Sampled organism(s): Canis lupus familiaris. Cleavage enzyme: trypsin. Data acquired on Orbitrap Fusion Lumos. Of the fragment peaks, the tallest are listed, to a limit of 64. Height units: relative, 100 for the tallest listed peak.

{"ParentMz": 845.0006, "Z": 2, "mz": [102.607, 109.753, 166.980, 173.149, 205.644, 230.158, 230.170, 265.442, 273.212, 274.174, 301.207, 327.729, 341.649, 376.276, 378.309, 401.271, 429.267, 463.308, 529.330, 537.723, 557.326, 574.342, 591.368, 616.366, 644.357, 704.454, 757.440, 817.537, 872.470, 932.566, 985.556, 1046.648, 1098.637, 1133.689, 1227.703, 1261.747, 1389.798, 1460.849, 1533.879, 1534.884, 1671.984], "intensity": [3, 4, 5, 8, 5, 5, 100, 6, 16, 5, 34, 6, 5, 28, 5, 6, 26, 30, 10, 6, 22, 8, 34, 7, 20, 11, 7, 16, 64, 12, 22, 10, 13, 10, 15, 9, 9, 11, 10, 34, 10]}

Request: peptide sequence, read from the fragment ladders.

Precursor m/z 845.0006 at 2+ works out to 1687.987 Da neutral mass.

y series, reading in from the C-terminus, initial value water plus a proton (19.018):
y1 376.276: +357.258 = K(+229.16)
y2 463.308: +87.032 = S
y3 591.368: +128.060 = Q
y4 704.454: +113.086 = L/I
y5 817.537: +113.083 = L/I
y6 932.566: +115.029 = D
End of the y ladder to MH+: 756.43 = unidentified residues

b ions: N-terminus first, starting mass one proton (1.007):
b1 301.207: +300.200 = A with the terminal +229.16
b2 429.267: +128.060 = Q
b3 557.326: +128.059 = Q
b4 644.357: +87.031 = S
b5 757.440: +113.083 = L/I
b6 872.470: +115.030 = D
b7 985.556: +113.086 = L/I
b8 1098.637: +113.081 = L/I
Last b ion to MH+ minus water: 572.35 = unidentified residues

The matched peptide is [+229.1629]-AQQSLDLIQSK[+229.1629], calculated mass 1687.987 Da. The masses do not tell L from I, so that choice is not read from the ladders.

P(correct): 99%
Fragment assignments:
376.276: y1
463.308: y2
591.368: y3
704.454: y4
817.537: y5
932.566: y6
301.207: b1
429.267: b2
557.326: b3
644.357: b4
757.440: b5
872.470: b6
985.556: b7
1098.637: b8
574.342: y3-17
273.212: a1
401.271: a2
529.330: a3
616.366: a4
230.170: intact tag